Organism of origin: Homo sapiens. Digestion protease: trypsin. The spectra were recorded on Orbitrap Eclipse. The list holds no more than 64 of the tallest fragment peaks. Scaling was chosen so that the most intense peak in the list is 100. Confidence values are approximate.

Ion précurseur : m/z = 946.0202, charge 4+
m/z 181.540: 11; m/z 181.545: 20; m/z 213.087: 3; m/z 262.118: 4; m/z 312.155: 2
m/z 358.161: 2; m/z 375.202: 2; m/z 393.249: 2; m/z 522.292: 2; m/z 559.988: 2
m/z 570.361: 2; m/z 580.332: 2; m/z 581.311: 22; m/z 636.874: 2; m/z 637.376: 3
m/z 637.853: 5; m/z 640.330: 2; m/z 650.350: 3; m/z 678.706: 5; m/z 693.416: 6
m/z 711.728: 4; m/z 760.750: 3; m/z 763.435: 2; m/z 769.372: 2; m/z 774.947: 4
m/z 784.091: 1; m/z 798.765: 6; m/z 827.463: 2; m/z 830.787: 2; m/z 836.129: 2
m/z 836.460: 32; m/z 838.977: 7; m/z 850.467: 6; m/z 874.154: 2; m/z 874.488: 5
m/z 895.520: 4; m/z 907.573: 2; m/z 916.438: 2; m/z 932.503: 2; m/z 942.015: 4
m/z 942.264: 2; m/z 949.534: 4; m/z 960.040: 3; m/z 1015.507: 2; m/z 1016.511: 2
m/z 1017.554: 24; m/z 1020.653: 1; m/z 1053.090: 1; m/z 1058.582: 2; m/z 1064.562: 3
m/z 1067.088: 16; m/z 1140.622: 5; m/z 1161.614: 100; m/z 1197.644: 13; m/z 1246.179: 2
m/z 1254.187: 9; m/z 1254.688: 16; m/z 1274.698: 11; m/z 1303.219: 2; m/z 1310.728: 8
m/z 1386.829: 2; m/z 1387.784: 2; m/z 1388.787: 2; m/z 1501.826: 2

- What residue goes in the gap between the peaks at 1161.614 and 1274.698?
  Peak-to-peak difference 113.084; matches leucine or isoleucine (L/I), residue mass 113.084.

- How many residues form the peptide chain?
  Length: 33 residues.

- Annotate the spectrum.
  393.249 → y_3 +FVK
522.292 → y_4 +E
650.350 → y_5 +Q
763.435 → y_6 +L
850.467 → y_7 +S
949.534 → y_8 +V
1064.562 → y_9 +D
1161.614 → y_10 +P
581.311 → y_10^2+
1274.698 → y_11 +L
637.853 → y_11^2+
1387.784 → y_12 +L
1501.826 → y_13 +N
874.488 → y_15^2+ +VF
570.361 → b_6
580.332 → b_11^2+
636.874 → b_12^2+ +I
693.416 → b_13^2+ +I
774.947 → b_14^2+ +Y
838.977 → b_15^2+ +Q
895.520 → b_16^2+ +L
960.040 → b_17^2+ +Q[Deamidated]
1017.554 → b_18^2+ +D
678.706 → b_18^3+
1067.088 → b_19^2+ +V
711.728 → b_19^3+
1140.622 → b_20^2+ +F
760.750 → b_20^3+
1197.644 → b_21^2+ +N
798.765 → b_21^3+
1254.187 → b_22^2+ +L
836.460 → b_22^3+
1310.728 → b_23^2+ +L
874.154 → b_23^3+
932.503 → y_8-17
1058.582 → b_19-17^2+
213.087 → internal-PD
262.118 → internal-FN
312.155 → internal-PDV
358.161 → internal-LQ[Deamidated]D
375.202 → internal-FNL
640.330 → internal-PDVSLQ
637.376 → b_12^2+ isotope
1254.688 → b_22^2+ isotope
1388.787 → y_12 isotope

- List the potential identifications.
  VATGKLPINHQIIYQLQ[Deamidated]DVFNLLPDVSLQEFVK
Probability correct: 98%
Runners-up: none in contention

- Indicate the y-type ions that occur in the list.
  y3, y4, y5, y6, y7, y8, y9, y10, y11, y12, y13 and y15.

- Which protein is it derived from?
  26S proteasome non-ATPase regulatory subunit 7 (PSMD7, P51665), residues 215 to 247.

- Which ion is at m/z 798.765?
  The peak at m/z 798.765 comes from b_21^3+, that is, the first 21 residues (VATGKLPINHQIIYQLQDVFN), charge 3+.

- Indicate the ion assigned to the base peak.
  The peak at m/z 1161.614 comes from y_10, that is, the last 10 residues (PDVSLQEFVK), charge 1+.